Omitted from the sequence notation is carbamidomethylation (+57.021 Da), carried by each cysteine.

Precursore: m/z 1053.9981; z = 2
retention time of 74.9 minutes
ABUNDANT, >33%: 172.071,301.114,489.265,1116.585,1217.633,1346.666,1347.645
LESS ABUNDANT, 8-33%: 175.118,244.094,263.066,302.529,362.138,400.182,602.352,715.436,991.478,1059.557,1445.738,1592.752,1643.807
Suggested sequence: NGEVDM[Oxidation]VETGSQELIDQVK
Estimated probability: 99%
Mods: oxidation on M6 | Formula: C86H143N23O36S | Theoretical neutral mass: 2105.9787 Da | Explained intensity: 86% | Bond coverage: 12 of 18 | Order not shown by the fragments: N1-G2, S11-E13, D16-K19
Peak annotations: b2 172.071 | internal-DQ 244.094 | b3 301.114 | internal-VDM[Oxidation] 362.138 | b4 400.182 | y4 489.265 | y5 602.352 | y6 715.436 | y9 1059.557 | y10 1116.585 | y11 1217.633 | y12 1346.666 | y13 1445.738 | y14 1592.752 | y15-CH4SO 1643.807

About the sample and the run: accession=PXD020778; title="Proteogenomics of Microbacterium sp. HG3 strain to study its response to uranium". Sample species: Microbacterium sp. Conditions of this sample: strain: HG3. For digestion, trypsin was used. Instrument for these spectra: Q Exactive HF.